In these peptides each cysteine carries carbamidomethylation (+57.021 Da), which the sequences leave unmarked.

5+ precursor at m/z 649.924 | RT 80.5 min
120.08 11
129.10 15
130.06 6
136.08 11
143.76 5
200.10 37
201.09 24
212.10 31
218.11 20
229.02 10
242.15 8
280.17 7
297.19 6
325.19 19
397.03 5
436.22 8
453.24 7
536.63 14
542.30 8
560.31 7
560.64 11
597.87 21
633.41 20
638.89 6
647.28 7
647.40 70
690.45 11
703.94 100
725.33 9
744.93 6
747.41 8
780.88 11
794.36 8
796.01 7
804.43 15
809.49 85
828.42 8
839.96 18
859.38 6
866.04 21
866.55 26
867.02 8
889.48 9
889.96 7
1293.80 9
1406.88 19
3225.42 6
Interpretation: KKPRPTRAEGSDVANAVLDGADCIM[+15.9949]LSGETA
ID confidence: 0.60
Other contenders: something else 0.40
Observed mass: 3244.584 Da
Peak labels: {"129.10": "b2 2+ +KK", "747.41": "b14 2+", "804.43": "b15 2+ +N", "536.63": "b15 3+", "839.96": "b16 2+ +A", "560.31": "b16 3+", "889.48": "b17 2+ +V", "690.45": "b6-H2O"}

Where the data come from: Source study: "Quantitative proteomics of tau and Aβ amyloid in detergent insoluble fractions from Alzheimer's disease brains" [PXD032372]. The sample under study is from Homo sapiens. Conditions of this sample: material: frontal cortex; clinical group: Alzheimer's disease. The digesting enzyme was Lys-N. Instrument: Orbitrap Eclipse (fragmentation by HCD).